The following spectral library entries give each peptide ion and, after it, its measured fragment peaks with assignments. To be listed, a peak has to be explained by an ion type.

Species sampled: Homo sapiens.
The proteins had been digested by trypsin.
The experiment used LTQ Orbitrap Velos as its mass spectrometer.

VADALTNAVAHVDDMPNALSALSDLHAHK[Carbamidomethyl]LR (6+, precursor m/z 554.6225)
251.150	6	internal LH
254.150	10	internal ALS-H2O
258.108	17	internal ADA
272.160	5	internal ALS
283.140	19	internal PNA
286.139	47	b3
288.202	14	y2
298.140	6	internal LSD-H2O
300.155	5	internal DAL
308.172	5	internal VAH
316.151	6	internal LSD
323.182	11	internal HK[Carbamidomethyl]
329.181	14	a4
352.162	5	internal HVD
357.177	20	b4
371.192	10	internal ADAL
409.740	31	y6++
442.265	4	a5
466.284	24	y7++
467.185	17	internal HVDD
470.261	5	b5
473.319	24	y3
523.797	10	y8++
567.313	49	y9++
610.378	67	y4
623.854	30	y10++
659.371	17	y11++
659.878	18	y11++ 13C
681.415	100	y5
693.877	5	y12-H2O++
702.888	61	y12++
759.436	10	y13++
818.472	51	y6
931.558	26	y7
1046.583	13	y8
1133.608	32	y9
1246.698	12	y10
1392.676	5	b14
Estimated confidence: 0.85

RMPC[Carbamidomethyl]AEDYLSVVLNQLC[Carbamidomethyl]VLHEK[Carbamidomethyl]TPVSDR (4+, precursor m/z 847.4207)
136.075	42	Y immonium
159.112	9	internal SV-CO
175.119	31	y1
187.108	12	internal SV
228.133	6	internal LN
232.111	6	internal C[Carbamidomethyl]V-CO
243.108	21	internal NQ
260.105	6	internal C[Carbamidomethyl]V
267.108	6	internal HE
274.120	7	internal LC[Carbamidomethyl]
286.175	7	internal SVV
288.146	12	b2
316.114	3	internal AED
373.190	4	internal LC[Carbamidomethyl]V
512.201	5	b8++
545.233	10	b4
563.283	7	y9++
573.198	9	internal PC[Carbamidomethyl]AED
573.299	27	y5
616.274	10	b5
674.347	13	y6
717.314	6	a6
745.309	9	b6
749.379	3	y12++
843.312	9	b7-NH3
859.461	19	y7
860.334	100	b7
988.506	21	y8
1023.403	34	b8
1125.565	31	y9
1136.482	3	b9
1195.523	6	a10
1205.502	32	b10-H2O
1223.519	10	b10
1238.645	22	y10
1294.597	12	a11
1322.593	7	b11
1337.711	7	y11
1497.747	9	y12
Estimated confidence: 0.90